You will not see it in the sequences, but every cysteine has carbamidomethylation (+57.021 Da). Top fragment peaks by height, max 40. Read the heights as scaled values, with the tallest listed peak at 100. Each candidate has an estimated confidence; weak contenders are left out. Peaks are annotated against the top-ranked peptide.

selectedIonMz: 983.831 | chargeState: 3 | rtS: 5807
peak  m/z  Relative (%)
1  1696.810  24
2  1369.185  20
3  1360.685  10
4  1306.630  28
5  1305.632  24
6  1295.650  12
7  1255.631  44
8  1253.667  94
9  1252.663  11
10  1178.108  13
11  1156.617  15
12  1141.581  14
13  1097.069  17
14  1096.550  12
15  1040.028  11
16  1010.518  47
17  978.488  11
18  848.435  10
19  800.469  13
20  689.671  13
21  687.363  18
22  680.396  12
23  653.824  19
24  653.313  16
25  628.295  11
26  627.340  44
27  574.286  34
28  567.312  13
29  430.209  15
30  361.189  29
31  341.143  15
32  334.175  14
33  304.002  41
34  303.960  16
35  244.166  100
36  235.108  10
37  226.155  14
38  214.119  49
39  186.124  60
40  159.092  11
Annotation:
244.166	y2+ +PK
574.286	y6+
687.363	y7+ +L
1156.617	y12+
1253.667	y13+ +P
627.340	y13++
1040.028	y20++
1096.550	y21++ +L
1178.108	y22++ +Y
214.119	b2+ +NV
361.189	b3+ +F
1141.581	b9+
1255.631	b10+ +N
1696.810	b14+
226.155	y2-H2O+
430.209	b4-H2O+
186.124	a2+
235.108	int FS
334.175	int VFS
341.143	int PGGE
567.312	int PGGELL
Hits: {"NVFSFYLNRNPDTQPGGELLLGGTDPK": 0.90}
Formula: C132H201N35O42
Calculated monoisotopic mass: 2948.4668 Da
Bonds covered: 12 of 26
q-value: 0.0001
Protein match: Cathepsin D (ctsd, Q8AWD9)
Residues: 213-239
Organism: Danio rerio
Stretches of unproven order: N1-V2, S4-F5, N8-R9, P11-Q14, G16-L20, G22-D25, P26-K27

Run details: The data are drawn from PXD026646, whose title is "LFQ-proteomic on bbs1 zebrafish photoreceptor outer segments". Sample species: Danio rerio. Sample conditions: material: photoreceptor outer segments (retina); genotype: bbs1 knockout; time: adult, 5 months; extract: sucrose gradient enriched outer segments. The digestion used trypsin. Setup: Q Exactive HF, HCD.